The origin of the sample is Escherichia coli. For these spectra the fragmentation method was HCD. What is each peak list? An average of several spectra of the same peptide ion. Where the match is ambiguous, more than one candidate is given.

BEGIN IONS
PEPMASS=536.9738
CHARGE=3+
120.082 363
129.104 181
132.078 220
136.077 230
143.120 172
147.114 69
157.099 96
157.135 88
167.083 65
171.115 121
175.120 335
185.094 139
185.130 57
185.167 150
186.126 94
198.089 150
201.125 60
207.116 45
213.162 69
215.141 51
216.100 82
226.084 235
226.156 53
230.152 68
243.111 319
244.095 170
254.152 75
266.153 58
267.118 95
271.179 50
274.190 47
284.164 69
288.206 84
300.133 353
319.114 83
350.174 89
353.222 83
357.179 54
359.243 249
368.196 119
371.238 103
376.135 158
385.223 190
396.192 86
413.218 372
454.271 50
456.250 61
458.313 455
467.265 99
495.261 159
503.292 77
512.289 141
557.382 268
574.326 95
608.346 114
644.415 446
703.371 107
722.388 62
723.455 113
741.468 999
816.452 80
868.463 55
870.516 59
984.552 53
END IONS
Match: [Carbamidomethyl]-GQGIVLNEPSVVAIR
Confidence in the match: 0.99
Modified residues: carbamidomethylation on the N-terminus | Formula: C70H121N21O22 | Matched intensity: 71% | Source protein: Cell shape-determining protein MreB (mreB, P0A9X4) | Location: 28-42 | Order not fixed by the main ion series: G1-Q2
Assignments: [(143.120, "internal GI-CO"), (157.099, "internal PS-CO"), (157.135, "internal AI-CO"), (167.083, "internal PS-H2O"), (171.115, "internal GI"), (175.120, "y1"), (185.094, "internal PS"), (185.130, "internal AI"), (185.167, "internal IV-CO"), (213.162, "internal IV"), (216.100, "internal NE-CO"), (226.084, "b2-NH3"), (243.111, "b2"), (244.095, "internal NE"), (266.153, "internal PSV-H2O"), (271.179, "y2-NH3"), (284.164, "internal PSV"), (288.206, "y2"), (300.133, "b3"), (357.179, "internal LNE"), (359.243, "y3"), (371.238, "y7^2"), (385.223, "a4"), (396.192, "b4-NH3"), (413.218, "b4"), (454.271, "internal PSVVA"), (456.250, "internal VLNE"), (458.313, "y4"), (495.261, "b5-NH3"), (512.289, "b5"), (557.382, "y5"), (608.346, "b6-NH3"), (644.415, "y6"), (722.388, "b7-NH3"), (723.455, "y7-H2O"), (741.468, "y7"), (868.463, "b8"), (870.516, "y8"), (984.552, "y9")]